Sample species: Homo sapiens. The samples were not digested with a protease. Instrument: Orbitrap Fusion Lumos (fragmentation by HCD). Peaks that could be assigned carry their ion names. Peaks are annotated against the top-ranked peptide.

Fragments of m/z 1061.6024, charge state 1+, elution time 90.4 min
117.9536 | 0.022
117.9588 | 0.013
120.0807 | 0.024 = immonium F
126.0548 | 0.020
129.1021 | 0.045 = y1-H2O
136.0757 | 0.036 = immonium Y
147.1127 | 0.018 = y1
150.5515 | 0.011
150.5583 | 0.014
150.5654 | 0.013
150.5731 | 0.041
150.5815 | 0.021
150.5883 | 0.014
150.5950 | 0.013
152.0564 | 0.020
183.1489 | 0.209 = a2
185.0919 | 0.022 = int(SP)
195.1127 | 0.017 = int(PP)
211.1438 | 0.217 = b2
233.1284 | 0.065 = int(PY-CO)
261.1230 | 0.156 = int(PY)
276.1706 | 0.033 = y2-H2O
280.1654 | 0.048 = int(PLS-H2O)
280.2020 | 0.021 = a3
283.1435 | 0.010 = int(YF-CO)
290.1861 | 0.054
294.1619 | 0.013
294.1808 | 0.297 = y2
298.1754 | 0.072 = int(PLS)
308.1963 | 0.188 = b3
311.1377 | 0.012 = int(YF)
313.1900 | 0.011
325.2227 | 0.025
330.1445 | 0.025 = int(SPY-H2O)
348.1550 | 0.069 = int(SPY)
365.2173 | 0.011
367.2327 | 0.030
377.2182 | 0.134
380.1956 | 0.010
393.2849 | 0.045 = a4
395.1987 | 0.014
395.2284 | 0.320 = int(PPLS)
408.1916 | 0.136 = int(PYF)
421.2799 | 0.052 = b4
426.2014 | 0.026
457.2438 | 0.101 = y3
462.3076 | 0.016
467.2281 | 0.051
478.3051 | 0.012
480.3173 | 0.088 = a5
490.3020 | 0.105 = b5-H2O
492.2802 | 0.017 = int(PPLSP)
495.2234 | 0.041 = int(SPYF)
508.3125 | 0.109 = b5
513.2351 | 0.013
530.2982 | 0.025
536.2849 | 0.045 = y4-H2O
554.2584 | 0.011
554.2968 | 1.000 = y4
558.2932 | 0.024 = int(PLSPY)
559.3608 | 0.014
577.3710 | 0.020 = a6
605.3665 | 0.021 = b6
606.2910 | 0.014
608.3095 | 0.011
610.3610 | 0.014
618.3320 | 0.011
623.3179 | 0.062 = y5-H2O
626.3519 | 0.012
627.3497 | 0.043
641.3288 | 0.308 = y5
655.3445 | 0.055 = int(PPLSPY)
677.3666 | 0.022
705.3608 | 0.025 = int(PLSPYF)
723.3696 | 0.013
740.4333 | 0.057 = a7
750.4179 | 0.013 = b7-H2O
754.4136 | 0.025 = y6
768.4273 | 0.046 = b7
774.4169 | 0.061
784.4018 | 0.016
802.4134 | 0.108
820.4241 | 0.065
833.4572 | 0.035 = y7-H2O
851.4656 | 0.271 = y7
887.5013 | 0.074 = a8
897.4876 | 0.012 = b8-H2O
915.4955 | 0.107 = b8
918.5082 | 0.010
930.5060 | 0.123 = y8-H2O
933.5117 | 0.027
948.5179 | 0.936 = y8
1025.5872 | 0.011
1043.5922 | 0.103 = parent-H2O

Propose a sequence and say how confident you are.
LPPLSPYFK (99%)

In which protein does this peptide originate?
NADH dehydrogenase [ubiquinone] 1 alpha subcomplex subunit 3 (NDUFA3, O95167), residues 32 to 40.

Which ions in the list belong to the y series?
y1, y2, y3, y4, y5, y6, y7 and y8.

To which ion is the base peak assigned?
Identity of m/z 554.2968: y4 - the last 4 residues (PYFK), charge 1+.

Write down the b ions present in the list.
b2, b3, b4, b5, b6, b7 and b8.